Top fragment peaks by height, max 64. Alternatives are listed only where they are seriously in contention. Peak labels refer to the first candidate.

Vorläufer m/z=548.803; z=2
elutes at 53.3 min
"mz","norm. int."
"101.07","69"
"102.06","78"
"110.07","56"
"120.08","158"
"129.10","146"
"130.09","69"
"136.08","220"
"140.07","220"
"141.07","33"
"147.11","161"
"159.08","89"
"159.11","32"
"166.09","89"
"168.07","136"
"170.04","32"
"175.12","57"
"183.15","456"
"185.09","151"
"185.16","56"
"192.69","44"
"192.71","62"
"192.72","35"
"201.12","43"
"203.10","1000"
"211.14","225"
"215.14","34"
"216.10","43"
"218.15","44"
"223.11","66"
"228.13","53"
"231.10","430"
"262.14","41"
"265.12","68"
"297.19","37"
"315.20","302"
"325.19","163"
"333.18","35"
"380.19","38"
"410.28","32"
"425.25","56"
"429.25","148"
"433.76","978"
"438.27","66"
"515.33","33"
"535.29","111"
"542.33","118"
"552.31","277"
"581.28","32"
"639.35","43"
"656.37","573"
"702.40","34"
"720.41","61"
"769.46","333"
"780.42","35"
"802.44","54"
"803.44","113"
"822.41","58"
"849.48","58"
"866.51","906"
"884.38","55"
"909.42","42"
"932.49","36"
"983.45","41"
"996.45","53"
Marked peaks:
mz,ion
102.06,imm(E)
129.10,y1-H2O+
130.09,y1-NH3+
147.11,y1+
183.15,int. PL-CO
201.12,y2-NH3+
203.10,a2+
211.14,int. PL
218.15,y2+
228.13,int. LN
231.10,b2+
297.19,y3-H2O+
315.20,y3+
325.19,int. PLN
425.25,y8-NH3++
429.25,y4+
433.76,y8++
438.27,int. PLNL
542.33,y5+
552.31,int. PLNLN
639.35,y6-NH3+
656.37,y6+
769.46,y7+
849.48,y8-NH3+
866.51,y8+
932.49,b9-H2O+
Candidate sequences:
#1 TEPLNLNPAK (0.99)
Molecular formula: C48H81N13O16
Monoisotopic mass: 1095.5924 Da
Cleavages seen: 8 of 9
Species: Homo sapiens
Order taken from the database: T1-E2

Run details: The sample was obtained from Homo sapiens. Recorded for this sample: material: saliva; clinical group: healthy; fraction: 1. Fragmentation: HCD.